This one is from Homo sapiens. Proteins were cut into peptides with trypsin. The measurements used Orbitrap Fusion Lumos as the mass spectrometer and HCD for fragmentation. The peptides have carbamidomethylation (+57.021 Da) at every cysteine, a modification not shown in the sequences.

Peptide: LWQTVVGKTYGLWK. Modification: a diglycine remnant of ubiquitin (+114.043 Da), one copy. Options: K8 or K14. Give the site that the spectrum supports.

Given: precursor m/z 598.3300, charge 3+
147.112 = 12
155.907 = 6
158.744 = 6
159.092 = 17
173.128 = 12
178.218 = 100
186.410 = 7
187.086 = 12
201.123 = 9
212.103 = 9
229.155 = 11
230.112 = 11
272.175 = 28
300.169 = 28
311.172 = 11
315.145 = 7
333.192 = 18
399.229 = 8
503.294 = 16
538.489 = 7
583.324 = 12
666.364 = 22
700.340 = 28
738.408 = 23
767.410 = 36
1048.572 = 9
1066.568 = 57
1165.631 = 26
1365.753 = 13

What is seen for y2 at 333.192, y4 at 503.294 and y5 at 666.364 fits K8 and does not fit K14. The modification is assigned to K8: LWQTVVGK[+114.0429]TYGLWK.

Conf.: confident
Fragment annotation: [(147.112, "y1"), (159.092, "imm W"), (173.128, "int(TV-CO)"), (201.123, "int(TV)"), (212.103, "int(QT-H2O)"), (230.112, "int(QT)"), (272.175, "a2"), (300.169, "b2"), (315.145, "int(WQ)"), (333.192, "y2"), (503.294, "y4"), (583.324, "y9++"), (666.364, "y5"), (738.408, "y12-H2O++"), (767.410, "y6"), (1048.572, "y8-H2O"), (1066.568, "y8"), (1165.631, "y9"), (1365.753, "y11")]